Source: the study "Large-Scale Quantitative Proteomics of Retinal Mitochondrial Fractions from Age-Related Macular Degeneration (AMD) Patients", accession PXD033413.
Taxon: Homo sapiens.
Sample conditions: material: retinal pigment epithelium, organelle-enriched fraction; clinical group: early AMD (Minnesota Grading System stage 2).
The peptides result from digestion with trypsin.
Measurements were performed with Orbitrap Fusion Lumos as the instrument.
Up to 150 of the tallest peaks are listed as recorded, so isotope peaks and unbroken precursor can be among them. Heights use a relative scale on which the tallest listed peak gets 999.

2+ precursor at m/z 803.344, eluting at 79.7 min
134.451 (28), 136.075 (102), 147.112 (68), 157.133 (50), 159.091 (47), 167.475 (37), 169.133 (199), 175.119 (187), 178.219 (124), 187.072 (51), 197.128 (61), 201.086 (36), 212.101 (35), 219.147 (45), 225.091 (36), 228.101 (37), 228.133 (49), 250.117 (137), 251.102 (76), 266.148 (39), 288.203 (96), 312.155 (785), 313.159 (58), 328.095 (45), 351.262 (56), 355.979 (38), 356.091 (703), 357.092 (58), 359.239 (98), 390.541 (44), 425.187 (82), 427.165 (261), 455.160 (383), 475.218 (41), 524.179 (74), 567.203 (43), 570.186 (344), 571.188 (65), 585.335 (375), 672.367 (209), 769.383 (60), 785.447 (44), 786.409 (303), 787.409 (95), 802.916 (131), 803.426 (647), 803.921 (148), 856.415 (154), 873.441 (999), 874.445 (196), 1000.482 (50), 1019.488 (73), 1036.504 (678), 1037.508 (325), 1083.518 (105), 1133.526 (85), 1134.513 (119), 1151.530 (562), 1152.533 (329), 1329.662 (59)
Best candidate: C(pyrocam)DPVDYSNSPEALR
Conf.: favoured, 70%
Could also be: none of these, outside chance, 30%
Peak identities: y1 (175.119), y2 (288.203), y3 (359.239), y5 (585.335), y6 (672.367), y7 (786.409), y8 (873.441), y9 (1036.504), y10 (1151.530), b3 (356.091), b4 (455.160), b5 (570.186), y7-NH3 (769.383), y8-NH3 (856.415), y10-H2O (1133.526), y10-NH3 (1134.513), a3 (328.095), a4 (427.165), PV-CO internal (169.133), PV internal (197.128), EA internal (201.086), YS internal (251.102), DPV internal (312.155), PVDY internal (475.218), imm. Y (136.075), DPV internal iso1 (313.159), b3 iso1 (357.092), b5 iso1 (571.188), y7 iso1 (787.409), y8 iso1 (874.445), y9 iso1 (1037.508), y10 iso1 (1152.533)